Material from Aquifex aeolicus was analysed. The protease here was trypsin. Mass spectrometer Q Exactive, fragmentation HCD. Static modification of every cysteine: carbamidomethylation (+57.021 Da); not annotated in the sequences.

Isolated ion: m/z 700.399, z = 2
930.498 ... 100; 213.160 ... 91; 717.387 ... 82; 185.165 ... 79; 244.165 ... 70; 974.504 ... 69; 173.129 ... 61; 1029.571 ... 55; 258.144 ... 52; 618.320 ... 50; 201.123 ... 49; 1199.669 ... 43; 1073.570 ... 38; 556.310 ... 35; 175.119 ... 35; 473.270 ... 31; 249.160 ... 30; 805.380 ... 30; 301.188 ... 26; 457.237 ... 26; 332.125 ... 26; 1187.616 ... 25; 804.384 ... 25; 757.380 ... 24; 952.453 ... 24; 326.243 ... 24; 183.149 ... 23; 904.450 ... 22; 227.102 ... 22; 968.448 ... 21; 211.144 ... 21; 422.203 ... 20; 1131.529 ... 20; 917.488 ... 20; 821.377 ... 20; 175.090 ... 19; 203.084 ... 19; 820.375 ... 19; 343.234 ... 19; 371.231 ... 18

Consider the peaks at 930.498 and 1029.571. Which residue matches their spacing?
The residue mass of valine (V) is 99.068, which matches the gap of 99.073.

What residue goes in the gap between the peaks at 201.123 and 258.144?
Gap 57.021: glycine (G), residue mass 57.021.

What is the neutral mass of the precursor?
The expression (m/z − 1.00728) × 2 evaluates to 1398.783 Da.

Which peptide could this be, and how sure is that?
TVGLVNVVGSAIDR [99%]

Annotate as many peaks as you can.
a2 173.129
y1 175.119
b2 201.123
b3 258.144
a4 343.234
b4 371.231
y4-NH3 457.237
y6 618.320
y7 717.387
y9 930.498
y10 1029.571
y12 1199.669

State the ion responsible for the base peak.
Ion y9 is the peak at m/z 930.498: the last 9 residues (NVVGSAIDR), charge 1+.

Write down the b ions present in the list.
b2, b3 and b4.